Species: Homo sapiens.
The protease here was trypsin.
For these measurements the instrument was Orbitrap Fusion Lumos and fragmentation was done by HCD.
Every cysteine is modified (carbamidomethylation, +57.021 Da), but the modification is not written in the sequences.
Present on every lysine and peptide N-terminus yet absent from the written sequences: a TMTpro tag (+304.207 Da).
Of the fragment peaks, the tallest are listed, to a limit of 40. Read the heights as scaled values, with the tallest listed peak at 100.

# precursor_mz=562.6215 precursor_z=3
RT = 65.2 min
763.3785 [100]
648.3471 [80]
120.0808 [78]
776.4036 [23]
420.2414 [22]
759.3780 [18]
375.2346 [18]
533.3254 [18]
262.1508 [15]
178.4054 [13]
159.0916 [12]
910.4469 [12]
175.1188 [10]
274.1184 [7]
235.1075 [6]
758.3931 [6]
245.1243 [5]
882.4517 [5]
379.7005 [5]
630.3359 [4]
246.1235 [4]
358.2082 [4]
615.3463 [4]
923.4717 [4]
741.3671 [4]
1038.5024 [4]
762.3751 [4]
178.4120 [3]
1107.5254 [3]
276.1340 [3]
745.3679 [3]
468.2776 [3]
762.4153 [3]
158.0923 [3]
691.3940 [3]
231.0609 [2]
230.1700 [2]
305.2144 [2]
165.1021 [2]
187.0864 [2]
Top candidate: DLDDFQSWLSR - 0.99
Chemical formula: C69[13C]7H113N17[15N]2O24
Monoisotopic mass: 1684.8381 Da
Mass error: +2.7 ppm
Matched intensity: 91%
Bond coverage: 9 of 10
Protein's organism: Homo sapiens
Observed mass: 1684.843 Da
Fragment ions: 120.0808 F immonium, 158.0923 y1-NH3+, 159.0916 W immonium, 175.1188 y1+, 231.0609 int DD, 245.1243 y2-NH3+, 246.1235 int SW-CO, 262.1508 y2+, 274.1184 int SW, 276.1340 int FQ, 305.2144 tag ion, 358.2082 y3-NH3+, 375.2346 y3+, 379.7005 y6-H2O++, 420.2414 b1+, 533.3254 b2+, 630.3359 b3-H2O+, 648.3471 b3+, 745.3679 b4-H2O+, 758.3931 y6-H2O+, 759.3780 y6-NH3+, 763.3785 b4+, 776.4036 y6+, 882.4517 a5+, 910.4469 b5+, 923.4717 y7+, 1038.5024 b6+, 1107.5254 b7-H2O+